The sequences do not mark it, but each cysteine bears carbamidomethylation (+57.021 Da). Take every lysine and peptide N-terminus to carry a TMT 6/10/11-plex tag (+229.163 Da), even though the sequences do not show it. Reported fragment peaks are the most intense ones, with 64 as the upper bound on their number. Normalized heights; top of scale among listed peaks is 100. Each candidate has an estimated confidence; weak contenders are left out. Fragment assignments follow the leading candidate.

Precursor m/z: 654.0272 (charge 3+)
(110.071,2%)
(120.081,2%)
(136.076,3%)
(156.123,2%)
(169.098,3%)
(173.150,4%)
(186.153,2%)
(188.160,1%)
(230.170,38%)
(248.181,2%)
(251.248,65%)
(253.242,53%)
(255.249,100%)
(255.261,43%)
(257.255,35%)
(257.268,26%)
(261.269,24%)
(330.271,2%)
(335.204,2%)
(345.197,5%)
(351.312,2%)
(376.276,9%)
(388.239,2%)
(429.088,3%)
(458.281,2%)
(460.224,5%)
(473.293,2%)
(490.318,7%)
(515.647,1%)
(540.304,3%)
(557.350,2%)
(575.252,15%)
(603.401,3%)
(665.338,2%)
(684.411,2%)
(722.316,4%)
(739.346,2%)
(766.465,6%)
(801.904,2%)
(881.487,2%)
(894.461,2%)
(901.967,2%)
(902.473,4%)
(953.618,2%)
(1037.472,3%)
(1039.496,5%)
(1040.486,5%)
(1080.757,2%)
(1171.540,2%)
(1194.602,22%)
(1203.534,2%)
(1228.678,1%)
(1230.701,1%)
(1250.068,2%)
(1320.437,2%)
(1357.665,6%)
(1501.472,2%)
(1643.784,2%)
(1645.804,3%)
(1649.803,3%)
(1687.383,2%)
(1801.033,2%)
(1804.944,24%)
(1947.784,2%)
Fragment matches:
- 120.081: imm(F)
- 136.076: imm(Y)
- 230.170: cleaved tag
- 345.197: b1
- 376.276: y1
- 460.224: b2
- 473.293: y2-NH3
- 490.318: y2
- 575.252: b3
- 603.401: y3
- 684.411: y7-H2O^2
- 722.316: b4
- 766.465: y4
- 881.487: y5
- 1194.602: b6
- 1357.665: b7
Leading candidate: DDDFKDYINK (firm)
PTMs: only the fixed ones; Molecular formula: C80[13C]12H141N16[15N]3O27; Theoretical neutral mass: 1959.0558 Da; Mass error: +2.0 ppm; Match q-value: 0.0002; Source protein: Bifunctional glutamate/proline--tRNA ligase (A0A3Q2GC26); Residues: 617-626; Protein's organism: Cyprinodon variegatus; Order not shown by the fragments: none

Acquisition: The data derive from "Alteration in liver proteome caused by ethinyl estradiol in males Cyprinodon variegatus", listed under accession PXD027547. Sample origin: Cyprinodon variegatus. Experimental condition: run type: fraction series; material: liver; sex: male; TMT mix: 5 ethinyl estradiol 100 ng/L pools and 5 solvent control (DMSO) pools; time: 7 days exposure. Peptides were generated by digestion with trypsin. For these measurements the instrument was LTQ Orbitrap Elite.